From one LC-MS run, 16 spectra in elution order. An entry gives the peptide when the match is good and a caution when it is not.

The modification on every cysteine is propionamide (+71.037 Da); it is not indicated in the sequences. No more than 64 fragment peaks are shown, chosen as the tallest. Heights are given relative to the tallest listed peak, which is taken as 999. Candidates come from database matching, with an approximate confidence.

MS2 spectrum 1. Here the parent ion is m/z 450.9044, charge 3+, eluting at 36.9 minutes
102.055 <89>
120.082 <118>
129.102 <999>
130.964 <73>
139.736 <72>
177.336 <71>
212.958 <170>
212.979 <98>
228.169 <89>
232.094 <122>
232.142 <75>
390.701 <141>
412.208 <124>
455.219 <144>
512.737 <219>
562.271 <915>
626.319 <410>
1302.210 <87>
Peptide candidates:
  VKVDEVGGEALGR and a sodium ion in place of a proton (+21.982 Da), position not fixed by the fragments (90%)
Matched peaks: 232.142 = y2, 390.701 = y8^2, 455.219 = y9^2, 512.737 = y10^2, 562.271 = y11^2, 626.319 = y12^2, 228.169 = b2, 102.055 = immonium E

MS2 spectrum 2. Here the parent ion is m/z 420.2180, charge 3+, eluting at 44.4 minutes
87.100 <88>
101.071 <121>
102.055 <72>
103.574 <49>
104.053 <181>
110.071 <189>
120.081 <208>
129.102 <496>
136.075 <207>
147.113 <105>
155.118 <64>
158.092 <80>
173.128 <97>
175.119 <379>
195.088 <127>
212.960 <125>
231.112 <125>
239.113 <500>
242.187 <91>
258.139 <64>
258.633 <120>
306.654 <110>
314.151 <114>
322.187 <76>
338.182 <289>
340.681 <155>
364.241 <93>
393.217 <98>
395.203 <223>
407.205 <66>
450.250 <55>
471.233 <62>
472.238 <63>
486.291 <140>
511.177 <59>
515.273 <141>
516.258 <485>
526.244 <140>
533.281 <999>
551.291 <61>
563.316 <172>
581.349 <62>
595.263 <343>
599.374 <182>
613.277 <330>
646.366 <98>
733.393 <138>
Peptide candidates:
  THVGMSIQT[Dehydrated]FR (90%)
Modifications: dehydration on T9 | Mass error: +2.7 ppm | Order not fixed by the main ion series: T1-H2, Q8-T9
Matched peaks: 175.119 = y1, 322.187 = y2, 533.281 = y4, 646.366 = y5, 733.393 = y6, 239.113 = b2, 338.182 = b3, 395.203 = b4, 526.244 = b5, 613.277 = b6, 158.092 = y1-NH3, 515.273 = y4-H2O, 516.258 = y4-NH3, 258.139 = y4-H2O^2, 258.633 = y4-NH3^2, 595.263 = b6-H2O, 231.112 = int. T[Dehydrated]F, 101.071 = immonium Q, 104.053 = immonium M, 110.071 = immonium H, 120.081 = immonium F

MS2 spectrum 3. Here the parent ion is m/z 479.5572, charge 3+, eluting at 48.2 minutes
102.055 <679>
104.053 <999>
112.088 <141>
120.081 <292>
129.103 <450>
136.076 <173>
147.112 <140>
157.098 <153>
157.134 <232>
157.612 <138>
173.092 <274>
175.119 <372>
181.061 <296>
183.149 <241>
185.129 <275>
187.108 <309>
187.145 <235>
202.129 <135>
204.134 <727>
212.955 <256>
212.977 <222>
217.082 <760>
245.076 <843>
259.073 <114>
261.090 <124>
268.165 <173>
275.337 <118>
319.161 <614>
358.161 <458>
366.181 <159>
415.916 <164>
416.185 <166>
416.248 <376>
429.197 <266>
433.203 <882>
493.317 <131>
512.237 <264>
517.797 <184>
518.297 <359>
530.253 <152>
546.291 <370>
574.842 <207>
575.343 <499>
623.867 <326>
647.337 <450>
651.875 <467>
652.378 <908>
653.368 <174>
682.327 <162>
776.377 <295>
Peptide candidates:
  DEIATMETINN[Deamidated]GK (98%)
Modifications: deamidation on N11 | Mass error: -0.2 ppm | Order not fixed by the main ion series: D1-E2, T5-M6
Matched peaks: 147.112 = y1, 204.134 = y2, 319.161 = y3, 433.203 = y4, 546.291 = y5, 647.337 = y6, 776.377 = y7, 245.076 = b2, 358.161 = b3, 429.197 = b4, 129.103 = y1-H2O, 187.108 = y2-NH3, 512.237 = b5-H2O, 217.082 = a2, 157.134 = int. IA-CO, 173.092 = int. AT, 185.129 = int. IA, 261.090 = int. ME, 102.055 = immonium E, 104.053 = immonium M

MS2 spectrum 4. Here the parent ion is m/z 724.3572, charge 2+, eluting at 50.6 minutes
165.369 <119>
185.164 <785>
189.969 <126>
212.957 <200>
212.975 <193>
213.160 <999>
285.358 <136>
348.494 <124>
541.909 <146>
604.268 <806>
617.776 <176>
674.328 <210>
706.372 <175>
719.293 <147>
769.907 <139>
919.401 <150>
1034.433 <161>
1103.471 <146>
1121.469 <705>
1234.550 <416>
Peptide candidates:
  LVINNGNGTMEER isolated at M+1 (55%)
Matched peaks: 1121.469 = y10, 1234.550 = y11, 617.776 = y11^2, 213.160 = b2, 1103.471 = y10-H2O, 185.164 = a2

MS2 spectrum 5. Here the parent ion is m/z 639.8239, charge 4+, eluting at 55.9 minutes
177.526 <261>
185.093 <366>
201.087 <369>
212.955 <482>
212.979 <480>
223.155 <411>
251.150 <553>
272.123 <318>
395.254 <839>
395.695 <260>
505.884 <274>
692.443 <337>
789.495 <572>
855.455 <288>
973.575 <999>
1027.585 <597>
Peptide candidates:
  AEAASDAQPSAASEGPAAPSPPPPLLR isolated at M+1 (60%)
Matched peaks: 692.443 = y6, 789.495 = y7, 395.254 = y7^2, 973.575 = y9, 201.087 = b2, 272.123 = b3, 1027.585 = y10-NH3, 185.093 = int. PS

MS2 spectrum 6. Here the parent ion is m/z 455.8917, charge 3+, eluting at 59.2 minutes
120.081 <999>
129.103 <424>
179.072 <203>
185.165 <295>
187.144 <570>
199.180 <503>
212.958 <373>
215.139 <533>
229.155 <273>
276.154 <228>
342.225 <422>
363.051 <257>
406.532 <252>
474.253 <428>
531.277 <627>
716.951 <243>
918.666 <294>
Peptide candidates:
  TLEDFDLGPTEK isolated at M+1 (90%)
Modifications: none | Order not fixed by the main ion series: T1-L2, E3-L7, P9-T10, E11-K12
Matched peaks: 276.154 = y2, 474.253 = y4, 531.277 = y5, 215.139 = b2, 129.103 = y1-H2O, 187.144 = a2, 120.081 = immonium F

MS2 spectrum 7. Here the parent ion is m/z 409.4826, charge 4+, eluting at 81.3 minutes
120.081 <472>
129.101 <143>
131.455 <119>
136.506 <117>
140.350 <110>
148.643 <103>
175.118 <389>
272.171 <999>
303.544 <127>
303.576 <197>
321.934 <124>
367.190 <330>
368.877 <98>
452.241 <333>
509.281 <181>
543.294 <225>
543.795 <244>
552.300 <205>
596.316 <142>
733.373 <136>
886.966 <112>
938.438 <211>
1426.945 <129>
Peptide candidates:
  RLPNN[Deamidated]HIGISFIPR (50%)
  RLPN[Deamidated]NHIGISFIPR (40%)
Matched peaks (best match): 175.118 = y1, 272.171 = y2, 596.316 = b5, 733.373 = b6, 367.190 = b6^2, 452.241 = b8^2, 552.300 = b10^2, 543.294 = b10-H2O^2, 120.081 = immonium F, 543.795 = b10-H2O^2 13C

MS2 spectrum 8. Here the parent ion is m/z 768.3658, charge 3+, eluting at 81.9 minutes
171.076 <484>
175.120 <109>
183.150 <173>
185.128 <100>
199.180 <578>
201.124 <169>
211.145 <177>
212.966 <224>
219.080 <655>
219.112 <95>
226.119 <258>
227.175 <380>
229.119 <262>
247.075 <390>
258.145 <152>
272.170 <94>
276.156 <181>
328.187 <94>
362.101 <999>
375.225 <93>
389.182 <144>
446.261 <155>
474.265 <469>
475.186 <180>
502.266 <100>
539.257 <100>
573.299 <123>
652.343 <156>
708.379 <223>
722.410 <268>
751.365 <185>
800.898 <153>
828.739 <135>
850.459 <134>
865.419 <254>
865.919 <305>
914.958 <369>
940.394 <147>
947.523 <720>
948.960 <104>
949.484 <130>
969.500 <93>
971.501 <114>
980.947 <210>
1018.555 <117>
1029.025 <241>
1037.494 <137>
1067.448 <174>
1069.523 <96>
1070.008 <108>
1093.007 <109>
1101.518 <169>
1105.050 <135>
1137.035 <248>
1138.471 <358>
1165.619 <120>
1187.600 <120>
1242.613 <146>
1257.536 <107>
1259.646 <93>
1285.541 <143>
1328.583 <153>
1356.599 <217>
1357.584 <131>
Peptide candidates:
  DMDLVEVNEAFAPQYLAVEK plus a sodium ion in place of a proton (+21.982 Da), site not determined (90%)
Matched peaks: 276.156 = y2, 375.225 = y3, 446.261 = y4, 722.410 = y6, 850.459 = y7, 947.523 = y8, 474.265 = y8^2, 1018.555 = y9, 1165.619 = y10, 751.365 = y13^2, 800.898 = y14^2, 865.419 = y15^2, 914.958 = y16^2, 971.501 = y17^2, 1029.025 = y18^2, 247.075 = b2, 362.101 = b3, 475.186 = b4, 1067.448 = b9, 1138.471 = b10, 1285.541 = b11, 258.145 = y2-H2O, 219.080 = a2, 185.128 = int. LA, 201.124 = int. DL-CO, 219.112 = int. AF, 226.119 = int. PQ, 229.119 = int. DL, 328.187 = int. DLV, 389.182 = int. PQY, 502.266 = int. PQYL, 865.919 = y15^2 13C

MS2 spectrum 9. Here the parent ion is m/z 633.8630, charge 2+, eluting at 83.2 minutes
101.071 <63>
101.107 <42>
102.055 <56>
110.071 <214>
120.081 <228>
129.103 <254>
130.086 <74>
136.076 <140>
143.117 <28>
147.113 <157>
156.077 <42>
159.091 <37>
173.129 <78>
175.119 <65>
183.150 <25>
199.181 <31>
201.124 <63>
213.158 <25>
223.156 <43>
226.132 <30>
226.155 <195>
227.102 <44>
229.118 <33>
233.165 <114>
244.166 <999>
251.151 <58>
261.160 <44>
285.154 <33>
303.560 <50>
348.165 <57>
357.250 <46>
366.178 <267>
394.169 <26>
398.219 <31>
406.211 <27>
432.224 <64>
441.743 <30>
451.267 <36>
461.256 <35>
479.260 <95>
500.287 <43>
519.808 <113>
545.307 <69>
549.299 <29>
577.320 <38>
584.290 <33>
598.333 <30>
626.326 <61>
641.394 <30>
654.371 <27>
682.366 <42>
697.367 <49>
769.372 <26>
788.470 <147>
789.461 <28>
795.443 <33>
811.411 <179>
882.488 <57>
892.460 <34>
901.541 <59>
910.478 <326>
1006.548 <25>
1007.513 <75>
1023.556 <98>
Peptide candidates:
  LDHLFANVIPK (99%)
Modifications: none | Mass error: -1.4 ppm | Order not fixed by the main ion series: none
Matched peaks: 147.113 = y1, 244.166 = y2, 357.250 = y3, 641.394 = y6, 788.470 = y7, 901.541 = y8, 519.808 = y9^2, 577.320 = y10^2, 229.118 = b2, 366.178 = b3, 479.260 = b4, 626.326 = b5, 697.367 = b6, 811.411 = b7, 406.211 = b7^2, 910.478 = b8, 1023.556 = b9, 129.103 = y1-H2O, 130.086 = y1-NH3, 226.155 = y2-H2O, 348.165 = b3-H2O, 461.256 = b4-H2O, 892.460 = b8-H2O, 1006.548 = b9-NH3, 201.124 = a2, 451.267 = a4, 598.333 = a5, 882.488 = a8, 213.158 = int. VI, 223.156 = int. HL-CO, 233.165 = int. LF-CO, 251.151 = int. HL, 261.160 = int. LF, 285.154 = int. ANV, 398.219 = int. HLF, 432.224 = int. FANV, 101.107 = immonium K, 110.071 = immonium H, 120.081 = immonium F

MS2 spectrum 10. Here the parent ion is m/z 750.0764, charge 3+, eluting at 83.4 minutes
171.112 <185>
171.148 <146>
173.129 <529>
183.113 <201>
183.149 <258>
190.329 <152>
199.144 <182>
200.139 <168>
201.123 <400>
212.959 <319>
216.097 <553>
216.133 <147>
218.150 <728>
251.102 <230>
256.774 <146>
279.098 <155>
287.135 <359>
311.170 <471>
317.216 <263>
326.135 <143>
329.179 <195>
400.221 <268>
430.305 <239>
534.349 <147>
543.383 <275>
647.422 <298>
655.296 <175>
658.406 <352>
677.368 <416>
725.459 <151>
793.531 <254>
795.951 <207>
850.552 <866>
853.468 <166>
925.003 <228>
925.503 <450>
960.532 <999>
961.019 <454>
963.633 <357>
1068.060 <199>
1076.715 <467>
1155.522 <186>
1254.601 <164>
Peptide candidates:
  ISQAE[Methyl]EEDQQLLGHLLLVAK (50%)
  ISQAEEE[Methyl]DQQLLGHLLLVAK (25%)
  ISQAEE[Methyl]EDQQLLGHLLLVAK (10%)
Matched peaks (best match): 218.150 = y2, 317.216 = y3, 430.305 = y4, 543.383 = y5, 793.531 = y7, 850.552 = y8, 963.633 = y9, 1076.715 = y10, 853.468 = y15^2, 925.003 = y16^2, 960.532 = y17^2, 1068.060 = y19^2, 201.123 = b2, 329.179 = b3, 400.221 = b4, 200.139 = y2-H2O, 658.406 = y12-NH3^2, 183.113 = b2-H2O, 311.170 = b3-H2O, 655.296 = b6-NH3, 173.129 = a2, 171.112 = int. LG, 216.097 = int. SQ, 287.135 = int. SQA, 925.503 = y16^2 13C

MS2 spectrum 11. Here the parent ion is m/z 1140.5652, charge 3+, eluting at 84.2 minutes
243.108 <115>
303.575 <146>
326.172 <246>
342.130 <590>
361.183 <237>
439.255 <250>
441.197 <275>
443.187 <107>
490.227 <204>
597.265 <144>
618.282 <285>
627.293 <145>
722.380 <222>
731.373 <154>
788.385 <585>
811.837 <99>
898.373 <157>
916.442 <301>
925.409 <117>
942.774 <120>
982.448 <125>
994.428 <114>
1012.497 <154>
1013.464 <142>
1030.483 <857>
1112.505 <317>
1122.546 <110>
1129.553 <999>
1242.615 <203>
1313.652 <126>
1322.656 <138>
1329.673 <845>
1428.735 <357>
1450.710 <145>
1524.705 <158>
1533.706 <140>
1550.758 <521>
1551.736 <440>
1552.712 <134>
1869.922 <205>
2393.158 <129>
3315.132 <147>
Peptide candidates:
  VEPIPWNQAEGDLTPDEVVSLVNQGLQEGER isolated at M+1 (85%)
Modifications: none | Order not fixed by the main ion series: V1-P3, P5-W6, N7-T14, P15-V18, S20-L21, G29-R31
Matched peaks: 361.183 = y3, 490.227 = y4, 618.282 = y5, 731.373 = y6, 788.385 = y7, 916.442 = y8, 1030.483 = y9, 1129.553 = y10, 1329.673 = y12, 1428.735 = y13, 326.172 = b3, 439.255 = b4, 722.380 = b6, 1550.758 = b14, 1012.497 = y9-H2O, 1013.464 = y9-NH3, 1533.706 = b14-NH3, 243.108 = int. NQ, 342.130 = int. PDE, 441.197 = int. PDEV, 443.187 = int. NQAE, 627.293 = int. PDEVVS

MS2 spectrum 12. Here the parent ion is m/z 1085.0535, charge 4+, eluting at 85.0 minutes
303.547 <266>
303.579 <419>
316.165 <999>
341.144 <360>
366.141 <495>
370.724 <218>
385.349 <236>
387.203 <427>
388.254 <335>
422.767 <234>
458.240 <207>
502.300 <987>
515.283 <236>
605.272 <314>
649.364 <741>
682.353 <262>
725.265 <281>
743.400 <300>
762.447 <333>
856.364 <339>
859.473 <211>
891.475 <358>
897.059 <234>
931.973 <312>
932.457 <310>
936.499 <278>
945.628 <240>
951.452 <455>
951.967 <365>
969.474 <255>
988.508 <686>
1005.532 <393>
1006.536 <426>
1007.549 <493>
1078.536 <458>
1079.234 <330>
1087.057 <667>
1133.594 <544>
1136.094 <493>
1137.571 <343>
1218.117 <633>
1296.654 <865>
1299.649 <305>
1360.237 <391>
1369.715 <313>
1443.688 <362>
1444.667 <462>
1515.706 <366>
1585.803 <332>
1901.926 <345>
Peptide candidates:
  EGDPENTLLALQRPEAQLPVVYPFAAAM[Oxidation]YQNELFNLQK isolated at M+3 (70%)
  EGDPENTLLALQ[Deamidated]RPEAQLPVVYPFAAAM[Oxidation]YQNELFNLQK isolated at M+2 (10%)
  EGDPENTLLALQRPEAQ[Deamidated]LPVVYPFAAAM[Oxidation]YQNELFNLQK isolated at M+2 (5%)
Matched peaks (best match): 388.254 = y3, 502.300 = y4, 649.364 = y5, 762.447 = y6, 1005.532 = y8, 1133.594 = y9, 1296.654 = y10, 1443.688 = y11, 856.364 = b8, 931.973 = b17^2, 988.508 = b18^2, 1136.094 = b21^2, 725.265 = b7-H2O, 316.165 = int. PFA, 341.144 = int. PEN, 387.203 = int. PFAA, 458.240 = int. PFAAA, 605.272 = int. PFAAAM[Oxidation], 1006.536 = y8 13C

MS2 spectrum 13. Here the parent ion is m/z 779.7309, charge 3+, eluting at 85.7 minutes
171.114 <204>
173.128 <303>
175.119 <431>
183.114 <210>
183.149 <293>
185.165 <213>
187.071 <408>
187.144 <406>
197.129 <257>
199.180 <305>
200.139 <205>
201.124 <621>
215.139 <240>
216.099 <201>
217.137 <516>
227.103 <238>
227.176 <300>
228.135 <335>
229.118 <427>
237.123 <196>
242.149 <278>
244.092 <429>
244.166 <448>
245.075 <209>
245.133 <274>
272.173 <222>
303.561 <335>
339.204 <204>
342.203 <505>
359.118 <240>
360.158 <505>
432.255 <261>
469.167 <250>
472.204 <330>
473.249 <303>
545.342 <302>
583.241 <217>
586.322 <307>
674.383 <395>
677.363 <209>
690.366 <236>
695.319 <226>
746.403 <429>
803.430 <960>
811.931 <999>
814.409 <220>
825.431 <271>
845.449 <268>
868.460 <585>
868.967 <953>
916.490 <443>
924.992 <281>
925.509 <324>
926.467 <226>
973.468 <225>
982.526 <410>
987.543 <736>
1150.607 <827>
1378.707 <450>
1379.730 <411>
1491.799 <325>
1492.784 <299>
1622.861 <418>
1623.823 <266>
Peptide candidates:
  GAGGEDLIMLDIYAIEELREK isolated at M+2 (99%)
Modifications: none | Order not fixed by the main ion series: G1-E5, D11-I12, A14-I15, R19-K21
Matched peaks: 432.255 = y3, 545.342 = y4, 674.383 = y5, 803.430 = y6, 987.543 = y8, 1150.607 = y9, 1378.707 = y11, 1491.799 = y12, 746.403 = y12^2, 1622.861 = y13, 811.931 = y13^2, 868.460 = y14^2, 924.992 = y15^2, 982.526 = y16^2, 916.490 = y15-NH3^2, 469.167 = b6-H2O, 244.092 = int. GGE, 342.203 = int. DLI, 359.118 = int. GGED, 360.158 = int. MLD, 868.967 = y14^2 13C

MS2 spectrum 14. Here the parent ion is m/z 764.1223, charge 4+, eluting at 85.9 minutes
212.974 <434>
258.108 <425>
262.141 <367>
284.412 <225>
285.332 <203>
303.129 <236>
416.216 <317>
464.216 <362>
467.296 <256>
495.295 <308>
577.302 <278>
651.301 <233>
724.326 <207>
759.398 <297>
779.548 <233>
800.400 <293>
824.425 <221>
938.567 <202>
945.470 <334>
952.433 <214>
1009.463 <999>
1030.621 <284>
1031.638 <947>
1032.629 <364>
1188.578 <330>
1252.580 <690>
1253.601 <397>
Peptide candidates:
  STNLLAAETASLEEQLQGWGEVM[Oxidation]LMADK isolated at M+2 (85%)
Modifications: oxidation on M23 | Order not fixed by the main ion series: S1-N3, L5-E8, T9-Q17, G18-W19, E21-V22, M25-A26, D27-K28
Matched peaks: 262.141 = y2, 464.216 = y4, 577.302 = y5, 724.326 = y6, 952.433 = y8, 1009.463 = y9, 1252.580 = y11, 303.129 = b3, 416.216 = b4, 800.400 = b8, 945.470 = y9-CH4SO, 1253.601 = y23-NH3^2, 258.108 = int. EQ

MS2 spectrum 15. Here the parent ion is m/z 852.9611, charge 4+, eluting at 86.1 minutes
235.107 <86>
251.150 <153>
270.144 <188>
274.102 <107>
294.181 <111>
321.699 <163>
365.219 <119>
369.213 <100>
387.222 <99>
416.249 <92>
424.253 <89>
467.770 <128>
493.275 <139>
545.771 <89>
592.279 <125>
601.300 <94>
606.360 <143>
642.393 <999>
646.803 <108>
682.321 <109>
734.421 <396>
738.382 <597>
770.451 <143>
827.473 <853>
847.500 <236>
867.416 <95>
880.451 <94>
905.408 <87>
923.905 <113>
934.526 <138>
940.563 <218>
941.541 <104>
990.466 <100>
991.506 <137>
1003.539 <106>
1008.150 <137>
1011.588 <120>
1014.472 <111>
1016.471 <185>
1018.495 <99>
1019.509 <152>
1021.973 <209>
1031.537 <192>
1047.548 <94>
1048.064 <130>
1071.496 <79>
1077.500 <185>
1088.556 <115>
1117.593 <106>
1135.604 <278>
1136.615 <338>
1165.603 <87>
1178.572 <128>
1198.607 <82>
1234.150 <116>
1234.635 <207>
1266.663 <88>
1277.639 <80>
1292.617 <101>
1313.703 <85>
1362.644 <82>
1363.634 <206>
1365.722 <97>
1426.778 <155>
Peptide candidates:
  HLLELQLSSNPLGDAGVHVLCQALGQPGTVLR isolated at M+2 (80%)
  HLLELQLSSN[Deamidated]PLGDAGVHVLCQALGQPGTVLR isolated at M+1 (5%)
Matched peaks (best match): 642.393 = y6, 321.699 = y6^2, 770.451 = y7, 827.473 = y8, 940.563 = y9, 1011.588 = y10, 1313.703 = y12, 1426.778 = y13, 1031.537 = y20^2, 1136.615 = y22^2, 251.150 = b2, 493.275 = b4, 606.360 = b5, 734.421 = b6, 847.500 = b7, 424.253 = b7^2, 934.526 = b8, 467.770 = b8^2, 1135.604 = b10, 1198.607 = b22^2, 1234.150 = b23^2, 1003.539 = b9-H2O, 1117.593 = b10-H2O

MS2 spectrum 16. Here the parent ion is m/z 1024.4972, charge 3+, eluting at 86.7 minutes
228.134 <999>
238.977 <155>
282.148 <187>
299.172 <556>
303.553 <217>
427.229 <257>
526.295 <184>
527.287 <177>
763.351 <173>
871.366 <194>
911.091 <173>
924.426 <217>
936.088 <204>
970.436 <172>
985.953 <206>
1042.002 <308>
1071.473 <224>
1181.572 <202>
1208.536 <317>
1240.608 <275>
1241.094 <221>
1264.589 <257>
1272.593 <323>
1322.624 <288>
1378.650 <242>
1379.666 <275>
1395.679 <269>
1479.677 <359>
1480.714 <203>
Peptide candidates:
  NLAQVSM[Oxidation]NLLDFEVTGLHTVYEETCR isolated at M+2 (90%)
Modifications: oxidation on M7 | Order not fixed by the main ion series: N1-L2, S6-L9, L10-V14, G16-L17, E22-R26
Matched peaks: 871.366 = y6, 970.436 = y7, 1071.473 = y8, 1208.536 = y9, 1378.650 = y11, 1479.677 = y12, 1042.002 = y17^2, 1272.593 = y21^2, 228.134 = b2, 299.172 = b3, 427.229 = b4, 526.295 = b5, 1181.572 = b21^2, 282.148 = b3-NH3

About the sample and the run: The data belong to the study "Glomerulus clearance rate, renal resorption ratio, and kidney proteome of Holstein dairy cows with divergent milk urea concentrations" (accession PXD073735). Sample organism: Bos taurus. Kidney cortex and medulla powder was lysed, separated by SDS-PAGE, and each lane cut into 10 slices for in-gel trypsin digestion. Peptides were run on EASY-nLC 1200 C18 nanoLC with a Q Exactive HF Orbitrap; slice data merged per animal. Proteolytic enzyme: trypsin. Instrument of acquisition: Q Exactive HF.